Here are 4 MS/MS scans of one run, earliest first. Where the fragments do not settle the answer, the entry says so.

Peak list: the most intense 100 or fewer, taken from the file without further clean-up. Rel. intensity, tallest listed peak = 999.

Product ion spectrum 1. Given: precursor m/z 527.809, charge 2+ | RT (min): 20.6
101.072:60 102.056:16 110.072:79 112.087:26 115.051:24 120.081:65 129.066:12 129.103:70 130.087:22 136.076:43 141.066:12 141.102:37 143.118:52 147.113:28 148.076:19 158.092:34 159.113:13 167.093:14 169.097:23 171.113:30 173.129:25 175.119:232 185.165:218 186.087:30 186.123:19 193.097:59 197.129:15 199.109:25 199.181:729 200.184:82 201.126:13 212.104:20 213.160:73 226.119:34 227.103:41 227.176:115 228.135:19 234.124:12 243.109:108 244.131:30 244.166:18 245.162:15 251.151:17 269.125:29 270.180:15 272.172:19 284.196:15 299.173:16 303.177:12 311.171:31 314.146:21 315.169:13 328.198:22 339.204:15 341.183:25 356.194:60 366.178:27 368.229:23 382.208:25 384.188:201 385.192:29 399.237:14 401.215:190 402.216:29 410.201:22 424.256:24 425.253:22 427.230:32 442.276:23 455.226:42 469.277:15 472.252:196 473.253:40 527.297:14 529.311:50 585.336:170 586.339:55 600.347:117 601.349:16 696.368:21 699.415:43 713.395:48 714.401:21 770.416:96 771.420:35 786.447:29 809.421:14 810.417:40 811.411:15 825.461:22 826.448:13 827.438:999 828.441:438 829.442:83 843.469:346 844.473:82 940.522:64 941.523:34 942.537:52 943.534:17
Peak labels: 175.119 (y1); 401.215 (y3); 472.252 (y4); 585.336 (y5); 713.395 (y6); 770.416 (y7); 827.438 (y8); 940.522 (y9); 227.176 (b2); 284.196 (b3); 469.277 (b5); 158.092 (y1-NH3); 384.188 (y3-NH3); 455.226 (y4-NH3); 696.368 (y6-NH3); 809.421 (y8-H2O); 810.417 (y8-NH3); 199.181 (a2); 115.051 (int GG); 141.102 (int AP-CO); 143.118 (int IG-CO); 169.097 (int AP); 171.113 (int IG); 186.087 (int GQ); 199.109 (int PE-CO); 227.103 (int PE); 228.135 (int IGG); 243.109 (int GGQ); 299.173 (int GQL); 356.194 (int IGGQ); 101.072 (Q immonium); 102.056 (E immonium); 112.087 (R-NH3 immonium); 200.184 (a2 isotope); 385.192 (y3-NH3 isotope); 402.216 (y3 isotope); 473.253 (y4 isotope); 586.339 (y5 isotope); 714.401 (y6 isotope); 771.420 (y7 isotope); 828.441 (y8 isotope); 829.442 (y8 2nd isotope); 941.523 (y9 isotope)
Ranked matches:
1) LIGGQLAPER isolated at M+1: 0.99
Precursor neutral mass: 1053.603 Da (M+1 peak)

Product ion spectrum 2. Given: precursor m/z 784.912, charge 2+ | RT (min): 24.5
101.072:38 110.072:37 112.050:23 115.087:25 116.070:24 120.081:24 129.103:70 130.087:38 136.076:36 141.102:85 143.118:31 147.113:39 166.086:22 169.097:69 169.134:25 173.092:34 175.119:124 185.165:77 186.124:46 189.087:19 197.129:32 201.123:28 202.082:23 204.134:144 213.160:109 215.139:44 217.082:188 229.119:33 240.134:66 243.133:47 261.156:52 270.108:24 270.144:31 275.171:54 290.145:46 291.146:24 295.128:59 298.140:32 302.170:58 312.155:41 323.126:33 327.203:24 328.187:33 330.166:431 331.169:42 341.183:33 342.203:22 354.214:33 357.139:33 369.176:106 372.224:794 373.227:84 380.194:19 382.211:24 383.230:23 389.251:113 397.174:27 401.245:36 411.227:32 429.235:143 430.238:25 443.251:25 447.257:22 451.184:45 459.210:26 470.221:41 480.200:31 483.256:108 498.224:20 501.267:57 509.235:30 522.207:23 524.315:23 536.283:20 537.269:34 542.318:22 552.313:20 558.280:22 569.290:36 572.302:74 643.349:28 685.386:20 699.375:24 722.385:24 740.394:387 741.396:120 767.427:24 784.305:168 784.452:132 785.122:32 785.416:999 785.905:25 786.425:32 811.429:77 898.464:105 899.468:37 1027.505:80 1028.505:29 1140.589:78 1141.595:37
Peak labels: 204.134 (y1); 275.171 (y2); 372.224 (y3); 501.267 (y4); 572.302 (y5); 740.394 (y7); 811.429 (y8); 898.464 (y9); 1027.505 (y10); 1140.589 (y11); 217.082 (b2); 330.166 (b3); 429.235 (b4); 542.318 (b5); 186.124 (y1-H2O); 354.214 (y3-H2O); 483.256 (y4-H2O); 722.385 (y7-H2O); 312.155 (b3-H2O); 411.227 (b4-H2O); 189.087 (a2); 302.170 (a3); 141.102 (int AP-CO); 169.097 (int AP); 185.165 (int IV-CO); 201.123 (int DI-CO); 213.160 (int IV); 215.139 (int LE-CO); 229.119 (int DI); 240.134 (int APA); 243.133 (int LE); 298.140 (int AEP); 328.187 (int DIV); 342.203 (int VLE); 369.176 (int PAAE); 537.269 (int PAAEPA); 331.169 (b3 isotope); 373.227 (y3 isotope); 430.238 (b4 isotope); 741.396 (y7 isotope); 899.468 (y9 isotope); 1028.505 (y10 isotope); 1141.595 (y11 isotope)
Ranked matches:
1) TDIVLESAPAAEPAK(+57.02): 0.40
Precursor neutral mass: 1567.809 Da

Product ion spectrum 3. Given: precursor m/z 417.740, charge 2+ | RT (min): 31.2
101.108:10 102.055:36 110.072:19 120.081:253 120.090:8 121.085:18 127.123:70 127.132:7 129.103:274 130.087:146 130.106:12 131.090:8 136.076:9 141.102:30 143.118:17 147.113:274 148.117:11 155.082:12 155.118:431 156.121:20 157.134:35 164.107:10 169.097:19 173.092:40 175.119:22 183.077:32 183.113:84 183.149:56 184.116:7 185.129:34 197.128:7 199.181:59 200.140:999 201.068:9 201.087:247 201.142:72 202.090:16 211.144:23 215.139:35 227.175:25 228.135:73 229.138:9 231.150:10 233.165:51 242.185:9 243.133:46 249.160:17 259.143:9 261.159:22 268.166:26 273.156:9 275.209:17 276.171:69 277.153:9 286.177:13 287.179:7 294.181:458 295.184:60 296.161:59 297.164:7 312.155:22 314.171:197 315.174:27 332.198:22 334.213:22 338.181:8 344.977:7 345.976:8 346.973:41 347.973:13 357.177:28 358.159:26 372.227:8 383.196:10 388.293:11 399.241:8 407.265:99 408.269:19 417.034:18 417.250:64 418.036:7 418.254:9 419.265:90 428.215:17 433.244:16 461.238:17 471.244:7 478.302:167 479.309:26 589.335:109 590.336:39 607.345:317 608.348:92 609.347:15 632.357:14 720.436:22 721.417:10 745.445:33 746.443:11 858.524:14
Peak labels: 147.113 (y1); 294.181 (y2); 407.265 (y3); 478.302 (y4); 607.345 (y5); 720.436 (y6); 228.135 (b2); 357.177 (b3); 428.215 (b4); 129.103 (y1-H2O); 130.087 (y1-NH3); 276.171 (y2-H2O); 277.153 (y2-NH3); 589.335 (y5-H2O); 200.140 (a2); 157.134 (int AL-CO); 173.092 (int EA-CO); 183.077 (int EA-H2O); 185.129 (int AL); 201.087 (int EA); 215.139 (int LE-CO); 233.165 (int LF-CO); 243.133 (int LE); 261.159 (int LF); 296.161 (int LEA-H2O); 314.171 (int LEA); 332.198 (int ALF); 461.238 (int EALF); 101.108 (K immonium); 102.055 (E immonium); 120.081 (F immonium); 121.085 (F immonium isotope); 130.106 (y1-H2O isotope); 131.090 (y1-NH3 isotope); 148.117 (y1 isotope); 201.142 (a2 isotope); 202.090 (int EA isotope); 229.138 (b2 isotope); 295.184 (y2 isotope); 297.164 (int LEA-H2O isotope); 315.174 (int LEA isotope); 408.269 (y3 isotope); 479.309 (y4 isotope); 590.336 (y5-H2O isotope); 608.348 (y5 isotope); 609.347 (y5 2nd isotope)
Ranked matches:
1) (+57.02)-GLEALFK: 0.90
Precursor neutral mass: 833.465 Da

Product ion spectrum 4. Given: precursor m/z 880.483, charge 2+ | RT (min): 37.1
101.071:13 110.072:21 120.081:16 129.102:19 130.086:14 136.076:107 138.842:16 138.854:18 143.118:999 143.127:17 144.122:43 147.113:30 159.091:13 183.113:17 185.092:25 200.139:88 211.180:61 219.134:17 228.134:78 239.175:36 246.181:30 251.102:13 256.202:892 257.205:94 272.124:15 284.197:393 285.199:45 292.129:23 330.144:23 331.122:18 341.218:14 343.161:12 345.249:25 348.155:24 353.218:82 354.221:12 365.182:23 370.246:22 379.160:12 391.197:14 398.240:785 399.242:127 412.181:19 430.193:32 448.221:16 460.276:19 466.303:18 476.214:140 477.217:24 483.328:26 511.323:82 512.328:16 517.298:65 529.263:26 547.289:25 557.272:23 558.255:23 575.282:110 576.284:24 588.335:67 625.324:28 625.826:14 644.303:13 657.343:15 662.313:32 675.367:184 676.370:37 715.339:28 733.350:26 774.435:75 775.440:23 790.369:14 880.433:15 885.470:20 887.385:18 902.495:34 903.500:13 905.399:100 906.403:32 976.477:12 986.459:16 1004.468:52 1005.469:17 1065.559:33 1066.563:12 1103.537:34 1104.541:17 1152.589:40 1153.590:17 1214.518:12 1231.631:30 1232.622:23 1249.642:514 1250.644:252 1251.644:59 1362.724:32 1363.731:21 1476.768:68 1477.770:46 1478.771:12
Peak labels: 147.113 (y1); 246.181 (y2); 345.249 (y3); 460.276 (y4); 517.298 (y5); 588.335 (y6); 675.367 (y7); 774.435 (y8); 902.495 (y9); 1065.559 (y10); 1152.589 (y11); 1249.642 (y12); 625.324 (y12^2+); 1362.724 (y13); 1476.768 (y14); 284.197 (b2); 398.240 (b3); 511.323 (b4); 129.102 (y1-H2O); 130.086 (y1-NH3); 885.470 (y9-NH3); 1231.631 (y12-H2O); 143.118 (a1); 256.202 (a2); 370.246 (a3); 483.328 (a4); 185.092 (int PS); 200.139 (int IN-CO); 228.134 (int IN); 251.102 (int SY); 272.124 (int GDV); 292.129 (int YQ); 330.144 (int PSY-H2O); 331.122 (int SAGD); 341.218 (int INI); 343.161 (int AGDV); 348.155 (int PSY); 379.160 (int SYQ); 391.197 (int YQV); 476.214 (int PSYQ); 575.282 (int PSYQV); 662.313 (int PSYQVS); 101.071 (Q immonium); 136.076 (Y immonium); 144.122 (a1 isotope); 257.205 (a2 isotope); 285.199 (b2 isotope); 399.242 (b3 isotope); 477.217 (int PSYQ isotope); 512.328 (b4 isotope); 576.284 (int PSYQV isotope); 625.826 (y12^2+ isotope); 676.370 (y7 isotope); 775.440 (y8 isotope); 903.500 (y9 isotope); 1066.563 (y10 isotope); 1153.590 (y11 isotope); 1250.644 (y12 isotope); 1251.644 (y12 2nd isotope); 1363.731 (y13 isotope); 1477.770 (y14 isotope); 1478.771 (y14 2nd isotope)
Ranked matches:
1) (+57.02)-LINIPSYQVSAGDVVK: 0.70
Precursor neutral mass: 1758.951 Da

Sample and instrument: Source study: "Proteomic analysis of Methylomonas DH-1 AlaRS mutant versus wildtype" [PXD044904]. The material is from Methylomonas sp. Cell lysate proteins (100 µg) in TEAB reduced with DTT, alkylated with IAA, trypsin-digested, desalted on Oasis HLB; nanoLC on PepMap C18 50 cm, 130 min gradient; Q Exactive Plus positive mode, data-dependent top 12. Sample details: strain: DH-1; material: cells; medium: nitrate mineral salts medium with 20% methane. The peptides come from proteins digested with trypsin. Instrument: Q Exactive Plus (fragmentation by HCD).